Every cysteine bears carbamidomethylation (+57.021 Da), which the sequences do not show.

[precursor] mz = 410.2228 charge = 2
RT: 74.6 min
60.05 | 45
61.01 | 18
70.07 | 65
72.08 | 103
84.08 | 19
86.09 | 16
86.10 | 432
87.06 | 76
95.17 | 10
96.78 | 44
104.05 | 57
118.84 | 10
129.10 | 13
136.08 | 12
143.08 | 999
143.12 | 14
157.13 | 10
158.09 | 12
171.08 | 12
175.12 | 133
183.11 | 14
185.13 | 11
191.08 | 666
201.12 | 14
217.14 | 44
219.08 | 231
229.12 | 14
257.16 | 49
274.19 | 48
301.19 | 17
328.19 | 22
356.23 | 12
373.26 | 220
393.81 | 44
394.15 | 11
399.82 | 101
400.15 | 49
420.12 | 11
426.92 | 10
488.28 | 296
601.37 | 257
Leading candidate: SMLDVVR (prob. 99%)
Formula: C34H62N10O11S | Share of listed intensity explained: 62% | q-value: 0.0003 | From protein: Protein GrpE (grpE, Q7ABI1) | Organism: Escherichia coli | Observed mass: 818.431 Da | Order taken from the database: S1-M2
Marked peaks: 60.05 (a1) | 72.08 (imm V) | 86.10 (imm L/I) | 104.05 (imm M) | 158.09 (y1-NH3) | 175.12 (y1) | 191.08 (a2) | 201.12 (int. LD-CO) | 219.08 (b2) | 229.12 (int. LD) | 257.16 (y2-NH3) | 274.19 (y2) | 301.19 (y5 2+) | 328.19 (int. LDV) | 356.23 (y3-NH3) | 373.26 (y3) | 488.28 (y4) | 601.37 (y5)

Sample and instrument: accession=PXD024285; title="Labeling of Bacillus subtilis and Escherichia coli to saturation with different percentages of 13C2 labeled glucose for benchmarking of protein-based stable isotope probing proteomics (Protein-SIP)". The study's record names Escherichia coli and Bacillus subtilis subsp. subtilis 6051-HGW. Conditions of this sample: strain: K12; material: cells; medium: M9 minimal medium with glucose; treatment: glucose-2-13C labeling; dose: 0% 13C2 glucose (natural abundance). Digested with trypsin. Acquired on Q Exactive Plus with HCD.